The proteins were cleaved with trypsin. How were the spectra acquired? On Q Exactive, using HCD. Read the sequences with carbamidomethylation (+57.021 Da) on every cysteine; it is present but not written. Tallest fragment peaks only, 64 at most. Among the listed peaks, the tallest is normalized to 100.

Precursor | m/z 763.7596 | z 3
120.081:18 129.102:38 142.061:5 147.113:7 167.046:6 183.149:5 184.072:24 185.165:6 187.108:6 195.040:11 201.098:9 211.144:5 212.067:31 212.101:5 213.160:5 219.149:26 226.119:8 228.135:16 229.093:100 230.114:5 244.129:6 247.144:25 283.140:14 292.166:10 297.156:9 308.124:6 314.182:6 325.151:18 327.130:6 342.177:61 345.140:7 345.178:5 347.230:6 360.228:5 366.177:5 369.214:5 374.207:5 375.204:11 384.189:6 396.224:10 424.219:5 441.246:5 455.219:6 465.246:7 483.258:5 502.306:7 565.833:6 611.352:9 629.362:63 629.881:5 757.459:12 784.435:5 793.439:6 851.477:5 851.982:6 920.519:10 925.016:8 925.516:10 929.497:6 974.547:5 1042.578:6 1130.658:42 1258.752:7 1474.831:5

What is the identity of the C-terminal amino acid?
K, lysine.

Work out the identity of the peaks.
120.081 → F immonium
129.102 → y(1)-H2O
147.113 → y(1)
183.149 → int PI-CO
185.165 → int LV-CO
201.098 → a(2)
211.144 → int PI
212.067 → b(2)-NH3
213.160 → int LV
219.149 → int VF-CO
228.135 → int NL
229.093 → b(2)
230.114 → int QT
244.129 → int DK
247.144 → int VF
283.140 → int PGQ
292.166 → int YK
314.182 → a(3)
325.151 → b(3)-NH3
327.130 → int QTD-H2O
342.177 → b(3)
345.140 → int QTD
345.178 → int TDK
347.230 → y(3)
360.228 → int LVF
374.207 → int PIY
375.204 → int FVQ
384.189 → int PGQT
424.219 → b(4)-NH3
441.246 → b(4)
483.258 → int PGQTV
502.306 → int KPIY
565.833 → y(10)²⁺
611.352 → y(6)-H2O
629.362 → y(6)
629.881 → y(11)²⁺
757.459 → y(7)
793.439 → y(14)-NH3²⁺
851.477 → y(15)²⁺
851.982 → y(15)²⁺+i
920.519 → y(8)
925.016 → y(16)²⁺
925.516 → y(16)²⁺+i
974.547 → y(17)²⁺
1130.658 → y(10)
1258.752 → y(11)
1474.831 → y(13)

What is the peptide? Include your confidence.
1. NNLVFVQTDKPIYKPGQTVK (prob. 99%)

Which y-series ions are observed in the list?
y1, y3, y6, y7, y8, y10, y11, y13, y15, y16 and y17.

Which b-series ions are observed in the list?
b2, b3 and b4.

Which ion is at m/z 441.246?
Ion b(4) is the peak at m/z 441.246: the first 4 residues (NNLV), charge 1+.

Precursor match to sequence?
Theoretical m/z 763.7582; mass error +1.8 ppm.